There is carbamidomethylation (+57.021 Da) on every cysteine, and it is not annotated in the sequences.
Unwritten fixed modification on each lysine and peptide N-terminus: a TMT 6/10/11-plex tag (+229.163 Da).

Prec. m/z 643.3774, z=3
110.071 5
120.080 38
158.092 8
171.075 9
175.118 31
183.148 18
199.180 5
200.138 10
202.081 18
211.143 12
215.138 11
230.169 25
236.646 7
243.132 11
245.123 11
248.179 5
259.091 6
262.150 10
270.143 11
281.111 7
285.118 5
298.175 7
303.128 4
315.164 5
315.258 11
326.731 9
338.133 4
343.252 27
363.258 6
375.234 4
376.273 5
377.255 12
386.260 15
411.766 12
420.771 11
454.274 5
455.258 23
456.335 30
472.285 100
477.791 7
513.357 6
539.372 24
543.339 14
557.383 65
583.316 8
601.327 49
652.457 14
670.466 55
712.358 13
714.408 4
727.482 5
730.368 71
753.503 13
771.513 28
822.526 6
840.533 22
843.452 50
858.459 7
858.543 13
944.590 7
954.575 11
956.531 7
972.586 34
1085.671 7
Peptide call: ILTLTSNLLEEPLSR
Estimated confidence: 0.99
Modified residues: only the fixed ones | Monoisotopic mass: 1927.1193 Da | Precursor error: -4.6 ppm | Bonds covered: 14 of 14 | Protein match: Interferon-induced very large GTPase 1 (Gvin1, Q80SU7) | Protein's organism: Mus musculus | Neutral mass: 1927.110 Da
Assignments:
158.092: y1-NH3
175.118: y1
183.148: PL-CO internal
202.081: SN internal
211.143: PL internal
215.138: LT internal
230.169: tag ion
236.646: y4^2
243.132: LE internal
245.123: y2-NH3
259.091: EE internal
262.150: y2
285.118: TSN-H2O internal
298.175: PLS internal
303.128: TSN internal
315.164: SNL internal
315.258: a1
343.252: b1
375.234: y3
454.274: y4-H2O
455.258: y4-NH3
456.335: b2
472.285: y4
539.372: b3-H2O
557.383: b3
583.316: y5-H2O
601.327: y5
652.457: b4-H2O
670.466: b4
712.358: y6-H2O
730.368: y6
753.503: b5-H2O
771.513: b5
840.533: b6-H2O
843.452: y7
858.543: b6
944.590: a7
954.575: b7-H2O
956.531: y8
972.586: b7
1085.671: b8

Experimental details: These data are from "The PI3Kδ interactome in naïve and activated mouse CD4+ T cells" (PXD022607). The biological material was derived from Mus musculus. Conditions of this sample: material: CD4+ T cell blasts; extract: streptavidin affinity purification; mixed: p110δ-AviTag vs control pull-down, unstimulated vs TCR-stimulated. The sample was digested using trypsin. Instrument: Q Exactive Plus; fragmentation: HCD.